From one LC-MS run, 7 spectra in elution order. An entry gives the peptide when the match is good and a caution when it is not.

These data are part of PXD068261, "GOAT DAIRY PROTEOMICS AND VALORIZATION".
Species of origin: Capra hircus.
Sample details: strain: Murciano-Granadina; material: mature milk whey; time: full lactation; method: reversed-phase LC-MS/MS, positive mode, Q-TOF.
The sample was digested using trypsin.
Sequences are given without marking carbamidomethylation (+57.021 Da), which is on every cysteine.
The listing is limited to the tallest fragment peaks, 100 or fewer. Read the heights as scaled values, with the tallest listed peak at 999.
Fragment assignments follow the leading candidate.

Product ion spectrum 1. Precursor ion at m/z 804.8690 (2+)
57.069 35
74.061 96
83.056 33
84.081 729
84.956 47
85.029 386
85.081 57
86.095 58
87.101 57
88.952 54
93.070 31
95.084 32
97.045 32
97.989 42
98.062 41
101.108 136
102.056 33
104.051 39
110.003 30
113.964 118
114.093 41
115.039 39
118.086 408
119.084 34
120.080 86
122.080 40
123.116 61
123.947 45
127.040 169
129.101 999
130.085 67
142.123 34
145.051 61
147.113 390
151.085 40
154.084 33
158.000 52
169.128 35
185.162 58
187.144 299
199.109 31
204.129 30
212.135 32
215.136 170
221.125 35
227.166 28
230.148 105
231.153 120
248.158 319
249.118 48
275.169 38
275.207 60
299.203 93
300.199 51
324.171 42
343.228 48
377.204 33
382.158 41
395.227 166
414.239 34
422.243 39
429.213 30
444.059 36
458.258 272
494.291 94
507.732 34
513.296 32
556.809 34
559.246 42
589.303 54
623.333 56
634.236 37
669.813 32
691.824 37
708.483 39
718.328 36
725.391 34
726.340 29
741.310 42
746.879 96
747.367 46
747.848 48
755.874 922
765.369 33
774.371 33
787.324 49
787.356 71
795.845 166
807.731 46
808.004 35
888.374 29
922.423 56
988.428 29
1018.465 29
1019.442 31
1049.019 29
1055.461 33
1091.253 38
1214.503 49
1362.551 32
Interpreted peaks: 147.113 y1+ +K, 248.158 y2+ +T, 395.227 y3+ +F, 494.291 y4+ +V, 623.333 y5+ +E, 230.148 b2+ +KT, 343.228 b3+ +I, 458.258 b4+ +D, 589.303 b5+ +M, 718.328 b6+ +E, 1214.503 b10+, 129.101 y1-H2O+, 130.085 y1-NH3+, 1362.551 y11-NH3+, 691.824 y12-H3PO4++, 212.135 b2-H2O+, 787.356 b7-H3PO4+, 101.108 a1+, 755.874 prec-H3PO4++, 795.845 prec-H2O++, 74.061 Imm-T, 84.081 Imm-K-NH3, 86.095 Imm-L/I, 102.056 Imm-E, 104.051 Imm-M, 120.080 Imm-F
Interpretation: KTIDMES(ph)TEVFTK
Posterior probability: 0.95
Modified residues: phosphorylation on S7
Formula: C66H110N15O27PS
Calculated mass: 1607.7154 Da
Error: +5.0 ppm
Neutral mass: 1607.723 Da
Order taken from the database: K1-T2, S7-T8

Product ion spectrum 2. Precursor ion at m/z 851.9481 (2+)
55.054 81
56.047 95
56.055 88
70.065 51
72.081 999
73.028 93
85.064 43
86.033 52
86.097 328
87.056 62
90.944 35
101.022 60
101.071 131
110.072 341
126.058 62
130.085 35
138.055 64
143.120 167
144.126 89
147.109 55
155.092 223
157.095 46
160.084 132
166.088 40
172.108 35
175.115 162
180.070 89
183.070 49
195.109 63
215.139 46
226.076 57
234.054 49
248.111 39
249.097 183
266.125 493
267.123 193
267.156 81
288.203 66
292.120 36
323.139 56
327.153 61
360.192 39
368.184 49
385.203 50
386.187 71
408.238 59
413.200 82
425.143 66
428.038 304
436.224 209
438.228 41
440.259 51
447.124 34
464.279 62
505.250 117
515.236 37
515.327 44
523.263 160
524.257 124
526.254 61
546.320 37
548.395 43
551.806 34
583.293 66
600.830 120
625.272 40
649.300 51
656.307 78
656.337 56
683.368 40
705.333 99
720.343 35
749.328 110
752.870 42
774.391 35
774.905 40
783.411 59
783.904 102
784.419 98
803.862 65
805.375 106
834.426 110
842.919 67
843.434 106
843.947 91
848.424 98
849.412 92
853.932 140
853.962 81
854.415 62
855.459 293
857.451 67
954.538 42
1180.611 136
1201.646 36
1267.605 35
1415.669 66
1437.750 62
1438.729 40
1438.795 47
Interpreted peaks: 175.115 y1+ +R, 288.203 y2+ +L, 515.327 y4+ +NL, 855.459 y7+ +PNE, 954.538 y8+ +V, 1180.611 y10+ +PE, 1437.750 y13+ +GLS, 783.411 y14++ +Q, 266.125 b2+ +HQ, 323.139 b3+ +G, 436.224 b4+ +L, 523.263 b5+ +S, 848.424 b8+ +PEV, 1415.669 b13+, 774.905 y14-NH3++, 248.111 b2-H2O+, 249.097 b2-NH3+, 505.250 b5-H2O+, 843.434 prec-NH3++, 413.200 SPEV internal, 70.065 Imm-P, 72.081 Imm-V, 86.097 Imm-L/I, 87.056 Imm-N, 101.071 Imm-Q, 110.072 Imm-H
Interpretation: HQGLSPEVPNENLLR
Posterior probability: 0.99
Modified residues: none
Formula: C73H119N23O24
Calculated mass: 1701.8798 Da
Error: +1.1 ppm
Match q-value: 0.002
Neutral mass: 1701.882 Da
Order taken from the database: P6-E7, P9-E11, N12-L13

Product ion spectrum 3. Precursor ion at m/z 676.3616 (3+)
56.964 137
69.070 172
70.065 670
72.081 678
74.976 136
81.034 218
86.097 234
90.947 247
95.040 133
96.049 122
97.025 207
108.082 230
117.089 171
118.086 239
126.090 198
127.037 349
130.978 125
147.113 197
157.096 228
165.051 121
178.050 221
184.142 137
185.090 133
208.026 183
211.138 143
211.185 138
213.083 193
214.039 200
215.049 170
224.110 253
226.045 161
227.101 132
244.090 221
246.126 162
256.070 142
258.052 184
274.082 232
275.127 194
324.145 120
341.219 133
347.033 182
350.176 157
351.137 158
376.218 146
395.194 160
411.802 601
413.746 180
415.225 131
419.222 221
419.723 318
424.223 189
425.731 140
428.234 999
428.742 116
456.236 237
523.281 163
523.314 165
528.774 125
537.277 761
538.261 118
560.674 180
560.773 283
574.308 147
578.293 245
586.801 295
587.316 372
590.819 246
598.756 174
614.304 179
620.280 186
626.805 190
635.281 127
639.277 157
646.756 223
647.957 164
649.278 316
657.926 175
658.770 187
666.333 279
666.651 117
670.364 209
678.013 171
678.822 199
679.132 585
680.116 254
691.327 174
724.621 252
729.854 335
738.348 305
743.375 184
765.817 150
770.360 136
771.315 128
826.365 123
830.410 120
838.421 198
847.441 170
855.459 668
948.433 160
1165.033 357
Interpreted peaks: none made
Interpretation: none found
Neutral mass: 2026.063 Da

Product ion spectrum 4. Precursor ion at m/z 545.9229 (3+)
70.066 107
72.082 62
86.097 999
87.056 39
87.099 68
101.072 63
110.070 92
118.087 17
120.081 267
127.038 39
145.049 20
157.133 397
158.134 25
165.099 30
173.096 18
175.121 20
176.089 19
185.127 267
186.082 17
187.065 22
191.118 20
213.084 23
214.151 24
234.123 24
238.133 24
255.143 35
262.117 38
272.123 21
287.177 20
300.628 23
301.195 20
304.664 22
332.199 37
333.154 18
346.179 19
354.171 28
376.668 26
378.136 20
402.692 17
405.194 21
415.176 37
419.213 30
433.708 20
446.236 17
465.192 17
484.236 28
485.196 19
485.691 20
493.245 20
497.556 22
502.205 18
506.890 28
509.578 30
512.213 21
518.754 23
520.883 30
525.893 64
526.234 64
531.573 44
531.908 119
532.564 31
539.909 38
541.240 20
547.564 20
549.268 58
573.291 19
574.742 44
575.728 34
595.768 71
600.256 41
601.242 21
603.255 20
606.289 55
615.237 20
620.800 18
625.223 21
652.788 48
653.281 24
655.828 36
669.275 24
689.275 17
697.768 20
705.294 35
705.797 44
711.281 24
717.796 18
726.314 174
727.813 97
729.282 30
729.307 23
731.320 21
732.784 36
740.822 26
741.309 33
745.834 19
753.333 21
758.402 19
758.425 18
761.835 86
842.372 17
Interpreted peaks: none made
Interpretation: unassigned
Neutral mass: 1634.747 Da

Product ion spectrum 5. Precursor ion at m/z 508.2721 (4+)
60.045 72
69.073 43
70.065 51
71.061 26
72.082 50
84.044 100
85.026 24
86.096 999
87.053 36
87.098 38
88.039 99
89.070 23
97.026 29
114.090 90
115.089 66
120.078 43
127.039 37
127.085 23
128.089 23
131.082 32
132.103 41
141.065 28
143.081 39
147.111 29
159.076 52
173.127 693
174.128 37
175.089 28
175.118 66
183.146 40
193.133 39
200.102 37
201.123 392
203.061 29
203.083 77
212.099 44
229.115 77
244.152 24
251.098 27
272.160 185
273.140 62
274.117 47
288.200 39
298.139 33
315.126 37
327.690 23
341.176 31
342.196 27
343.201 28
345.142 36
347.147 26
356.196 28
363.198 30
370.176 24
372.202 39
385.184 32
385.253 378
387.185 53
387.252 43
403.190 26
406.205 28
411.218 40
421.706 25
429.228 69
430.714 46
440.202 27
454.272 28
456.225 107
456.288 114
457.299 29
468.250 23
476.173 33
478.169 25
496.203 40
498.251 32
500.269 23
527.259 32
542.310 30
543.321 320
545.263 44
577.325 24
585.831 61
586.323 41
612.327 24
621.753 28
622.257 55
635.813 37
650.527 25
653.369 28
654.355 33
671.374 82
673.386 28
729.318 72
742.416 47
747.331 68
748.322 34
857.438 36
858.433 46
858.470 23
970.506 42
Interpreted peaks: 175.118 y1+ +R, 288.200 y2+ +L, 385.253 y3+ +P, 193.133 y3++, 456.288 y4+ +A, 543.321 y5+ +S, 671.374 y6+ +Q, 742.416 y7+ +A, 857.438 y8+ +D, 429.228 y8++, 542.310 y10++ +LL, 585.831 y11++ +S, 201.123 b2+ +SL, 272.160 b3+ +A, 747.331 b8+, 653.369 y6-H2O+, 654.355 y6-NH3+, 363.198 y7-NH3++, 385.184 b4-H2O+, 456.225 b5-H2O+, 527.259 b6-H2O+, 729.318 b8-H2O+, 60.045 a1+, 173.127 a2+, 131.082 AS-CO internal, 141.065 AS-H2O internal, 143.081 AA internal, 159.076 AS internal, 175.089 AM-CO internal, 200.102 AQ internal, 203.083 AM internal, 229.115 DI internal, 315.126 DAQ internal, 345.142 AASD internal, 387.185 ASDI internal, 70.065 Imm-P, 84.044 Imm-Q-NH3, 86.096 Imm-L/I, 88.039 Imm-D, 87.098 Imm-L/I 13C
Interpretation: SLAMAASDISLLDAQSAPLR
Posterior probability: 0.99
Modified residues: none
Formula: C86H148N24O30S
Calculated mass: 2029.0514 Da
Error: +3.9 ppm
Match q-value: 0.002
Neutral mass: 2029.059 Da
Order taken from the database: S1-L2, M4-D8

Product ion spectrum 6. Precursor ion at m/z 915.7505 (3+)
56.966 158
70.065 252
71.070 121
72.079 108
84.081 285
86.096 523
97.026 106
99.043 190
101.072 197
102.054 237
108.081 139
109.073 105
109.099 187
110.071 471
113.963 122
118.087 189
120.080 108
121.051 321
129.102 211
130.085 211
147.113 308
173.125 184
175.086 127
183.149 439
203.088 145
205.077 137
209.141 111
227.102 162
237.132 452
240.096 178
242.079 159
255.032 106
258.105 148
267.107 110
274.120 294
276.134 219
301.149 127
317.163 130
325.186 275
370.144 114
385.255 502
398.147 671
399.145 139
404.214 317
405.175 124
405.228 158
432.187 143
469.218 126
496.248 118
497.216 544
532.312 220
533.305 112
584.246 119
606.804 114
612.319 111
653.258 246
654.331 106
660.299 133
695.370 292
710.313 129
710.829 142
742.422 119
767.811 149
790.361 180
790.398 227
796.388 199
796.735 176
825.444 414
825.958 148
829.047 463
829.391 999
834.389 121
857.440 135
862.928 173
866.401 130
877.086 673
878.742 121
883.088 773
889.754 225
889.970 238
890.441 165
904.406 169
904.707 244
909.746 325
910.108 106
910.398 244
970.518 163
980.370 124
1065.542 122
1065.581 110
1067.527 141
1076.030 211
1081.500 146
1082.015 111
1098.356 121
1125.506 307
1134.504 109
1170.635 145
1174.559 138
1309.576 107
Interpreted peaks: 147.113 y1+ +K, 404.214 y3+ +QE, 532.312 y4+ +K, 695.370 y5+ +Y, 1065.542 y8+ +QEI, 825.444 y13++, 889.970 y14++ +E, 1081.500 y17++ +S(ph)SE, 1174.559 y19++ +VS, 398.147 b3+ +MEH, 497.216 b4+ +V, 584.246 b5+ +S, 129.102 y1-H2O+, 130.085 y1-NH3+, 1076.030 y18-H3PO4++, 653.258 b6-H3PO4+, 469.218 a4+, 883.088 prec-H3PO4+++, 909.746 prec-H2O+++, 325.186 PIN internal, 405.175 FQE internal, 533.305 IYKQ internal, 70.065 Imm-P, 72.079 Imm-V, 84.081 Imm-K-NH3, 86.096 Imm-L/I, 102.054 Imm-E, 110.071 Imm-H, 120.080 Imm-F
Interpretation: MEHVSS(ph)SEEPINIFQEIYKQEK
Posterior probability: 0.50
Alternatives: MEHVSSS(ph)EEPINIFQEIYKQEK [0.35]
Protein match: Alpha-S2-casein (CSN1S2, P33049)
Neutral mass: 2744.230 Da

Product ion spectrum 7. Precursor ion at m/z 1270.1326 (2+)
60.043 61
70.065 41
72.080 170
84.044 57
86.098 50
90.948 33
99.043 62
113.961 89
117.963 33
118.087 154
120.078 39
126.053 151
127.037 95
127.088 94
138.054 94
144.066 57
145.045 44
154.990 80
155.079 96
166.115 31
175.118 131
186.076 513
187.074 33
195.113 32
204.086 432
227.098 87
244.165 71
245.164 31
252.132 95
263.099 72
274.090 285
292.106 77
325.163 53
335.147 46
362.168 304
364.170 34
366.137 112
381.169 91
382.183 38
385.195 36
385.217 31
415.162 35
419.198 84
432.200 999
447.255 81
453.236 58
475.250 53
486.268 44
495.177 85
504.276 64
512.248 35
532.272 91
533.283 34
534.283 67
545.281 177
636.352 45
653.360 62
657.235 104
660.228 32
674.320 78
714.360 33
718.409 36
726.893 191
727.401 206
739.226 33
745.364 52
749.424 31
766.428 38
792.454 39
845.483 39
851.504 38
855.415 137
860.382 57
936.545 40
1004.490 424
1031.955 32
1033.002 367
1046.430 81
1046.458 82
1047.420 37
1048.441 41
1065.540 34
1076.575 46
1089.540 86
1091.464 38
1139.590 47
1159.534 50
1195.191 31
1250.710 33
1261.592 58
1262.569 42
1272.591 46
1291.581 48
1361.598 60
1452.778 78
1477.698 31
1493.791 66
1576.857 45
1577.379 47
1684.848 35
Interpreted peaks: 175.118 y1+ +R, 335.147 y2+ +C, 432.200 y3+ +P, 545.281 y4+ +L, 674.320 y5+ +E, 745.364 y6+ +A, 860.382 y7+ +D, 1046.458 y9+ +GE, 1159.534 y10+ +L, 1361.598 y12+ +AM, 1684.848 y15+ +PIL, 1004.490 y18++ +PPE, 1033.002 y19++ +G, 1089.540 y20++ +I, 263.099 b2+ +FD, 362.168 b3+ +V, 475.250 b4+ +I, 532.272 b5+ +G, 855.415 b8+ +PPE, 1065.540 b10+ +PI, 1493.791 b14+, 447.255 a4+, 504.276 a5+, 1261.592 prec-NH3++, 252.132 GPP internal, 70.065 Imm-P, 72.080 Imm-V, 84.044 Imm-E-H2O, 86.098 Imm-L/I, 120.078 Imm-F
Interpretation: FDVIGPPEPILAMLGEDAELPCR
Posterior probability: 0.99
Modified residues: only the fixed ones
Formula: C113H179N27O35S2
Calculated mass: 2538.2498 Da
Error: +0.3 ppm
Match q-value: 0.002
Neutral mass: 2538.251 Da
Order taken from the database: F1-D2, P6-E8, P9-I10, A12-M13, G15-E16